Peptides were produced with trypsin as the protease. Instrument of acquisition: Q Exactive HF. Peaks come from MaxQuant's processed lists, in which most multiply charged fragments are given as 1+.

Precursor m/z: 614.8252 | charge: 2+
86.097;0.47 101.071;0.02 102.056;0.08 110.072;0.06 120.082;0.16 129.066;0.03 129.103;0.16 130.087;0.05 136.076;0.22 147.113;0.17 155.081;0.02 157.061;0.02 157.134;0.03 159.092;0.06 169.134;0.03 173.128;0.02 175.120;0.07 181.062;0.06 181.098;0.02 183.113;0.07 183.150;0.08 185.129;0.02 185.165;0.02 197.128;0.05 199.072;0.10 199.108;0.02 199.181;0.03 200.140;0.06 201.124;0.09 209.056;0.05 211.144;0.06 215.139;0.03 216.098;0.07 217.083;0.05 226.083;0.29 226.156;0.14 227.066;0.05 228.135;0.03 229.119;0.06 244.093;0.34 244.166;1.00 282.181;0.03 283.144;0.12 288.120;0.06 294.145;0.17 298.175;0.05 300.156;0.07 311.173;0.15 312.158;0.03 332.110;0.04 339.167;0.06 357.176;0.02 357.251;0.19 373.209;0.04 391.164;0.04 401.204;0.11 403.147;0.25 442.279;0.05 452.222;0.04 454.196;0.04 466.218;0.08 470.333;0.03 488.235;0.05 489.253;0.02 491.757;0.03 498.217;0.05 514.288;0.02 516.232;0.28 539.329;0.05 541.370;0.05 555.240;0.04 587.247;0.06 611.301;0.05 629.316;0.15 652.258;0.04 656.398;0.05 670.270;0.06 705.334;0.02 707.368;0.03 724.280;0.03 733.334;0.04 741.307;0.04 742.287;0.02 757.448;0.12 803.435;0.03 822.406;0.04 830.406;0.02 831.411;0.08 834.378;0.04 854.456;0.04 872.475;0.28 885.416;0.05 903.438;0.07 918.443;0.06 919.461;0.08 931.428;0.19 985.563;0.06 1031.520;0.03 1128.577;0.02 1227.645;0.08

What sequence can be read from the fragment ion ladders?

The precursor sits at m/z 614.8252 with charge 2+, so the neutral mass is 1227.636 Da.

The y-ion series, read from the C-terminus, with a start of 19.018 (water plus a proton):
y1 147.113: +128.095 = K
y2 244.166: +97.053 = P
y3 357.251: +113.085 = L/I
y4 470.333: +113.082 = L/I
y5 541.370: +71.037 = A
y6 656.398: +115.028 = D
y7 757.448: +101.050 = T
y8 872.475: +115.027 = D
y9 985.563: +113.088 = L/I
End of the y ladder to MH+: 243.08 = a gap that may be D + Q, or E + N (this step gives no order)

The b-ion series, read from the N-terminus, with a start of 1.007 (one proton):
b2 244.093: +243.086 = a gap that may be D + Q, or E + N, or G + W (this step gives no order)
b3 357.176: +113.083 = L/I

These steps get as far as <243.086>LDTDALLPK, leaving the gaps open. Read L as L or I.

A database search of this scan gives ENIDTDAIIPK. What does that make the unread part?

- EN: calculated 243.086, observed 243.086
The whole peptide comes to 1227.635 Da, against 1227.636 measured.

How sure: 99%
Peaks accounted for:
y1 147.11
y2 244.17
y3 357.25
y4 470.33
y5 541.37
y6 656.40
y7 757.45
y8 872.48
y9 985.56
b2 244.09
b3 357.18
y1-H2O 129.10
y1-NH3 130.09
y2-H2O 226.16
y8-H2O 854.46
b2-H2O 226.08
b2-NH3 227.07
b3-H2O 339.17
b4-H2O 454.20
b5-H2O 555.24
b6-H2O 670.27
b7-H2O 741.31
b7-NH3 742.29
a1 102.06
a2 216.10
int(AI-CO) 157.13
int(IP-CO) 183.15
int(AI) 185.13
int(DT-H2O) 199.07
int(NI-CO) 200.14
int(ID-CO) 201.12
int(IP) 211.14
int(DT) 217.08
int(NI) 228.14
int(ID) 229.12
int(TDA) 288.12
int(DAI) 300.16
int(DTD) 332.11
int(TDAI) 401.20
int(DTDA) 403.15
imm L/I 86.10